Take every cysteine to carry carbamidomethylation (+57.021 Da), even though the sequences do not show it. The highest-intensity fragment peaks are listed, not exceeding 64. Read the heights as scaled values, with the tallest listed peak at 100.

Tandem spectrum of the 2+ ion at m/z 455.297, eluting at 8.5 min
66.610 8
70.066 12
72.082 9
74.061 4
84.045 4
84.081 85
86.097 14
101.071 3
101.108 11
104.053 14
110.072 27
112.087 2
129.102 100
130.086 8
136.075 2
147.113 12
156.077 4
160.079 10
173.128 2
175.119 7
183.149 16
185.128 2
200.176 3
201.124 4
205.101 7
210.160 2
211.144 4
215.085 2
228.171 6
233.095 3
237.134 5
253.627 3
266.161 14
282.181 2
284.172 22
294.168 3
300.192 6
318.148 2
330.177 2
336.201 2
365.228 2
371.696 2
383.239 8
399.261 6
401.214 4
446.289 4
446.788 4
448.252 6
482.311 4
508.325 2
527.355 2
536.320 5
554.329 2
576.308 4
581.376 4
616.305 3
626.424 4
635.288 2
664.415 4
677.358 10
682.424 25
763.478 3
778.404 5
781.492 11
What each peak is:
| m/z | ion |
|---|---|
| 147.113 | y1 +K |
| 284.172 | y2 +H |
| 383.239 | y3 +V |
| 482.311 | y4 +V |
| 581.376 | y5 +V |
| 682.424 | y6 +T |
| 781.492 | y7 +V |
| 228.171 | b2 +KV |
| 527.355 | b5 +TVV |
| 626.424 | b6 +V |
| 763.478 | b7 +H |
| 129.102 | y1-H2O |
| 130.086 | y1-NH3 |
| 266.161 | y2-H2O |
| 365.228 | y3-H2O |
| 664.415 | y6-H2O |
| 210.160 | b2-H2O |
| 211.144 | b2-NH3 |
| 101.108 | a1 |
| 200.176 | a2 |
| 446.289 | parent-H2O²⁺ |
| 446.788 | parent-NH3²⁺ |
| 282.181 | VTV-H2O internal |
| 300.192 | VTV internal |
| 336.201 | VVH internal |
| 399.261 | VTVV internal |
| 72.082 | imm V |
| 74.061 | imm T |
| 84.081 | imm K-NH3 |
| 110.072 | imm H |
Interpretation: KVTVVVHK
Chance of being right: 0.99
Modified residues: none
Elemental formula: C42H76N12O10
Monoisotopic mass: 908.5807 Da
Share of listed intensity explained: 70%
Bond coverage: 7 of 7
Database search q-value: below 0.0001
Organism: Myxococcus xanthus
Neutral mass: 908.579 Da
Residues whose order the peaks leave open: none
Likely co-fragmented peptide: MTTQSVSR [z=2] - y1 175.119, b2 233.095, y4 448.252, y5 576.308, y6 677.358, y7 778.404

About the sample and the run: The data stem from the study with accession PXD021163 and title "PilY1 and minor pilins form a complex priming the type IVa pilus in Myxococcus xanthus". Organism: Myxococcus xanthus DK 1622. Sample details: strain: DK1622 derivative. Proteolysis was carried out with trypsin. Acquired on Q Exactive.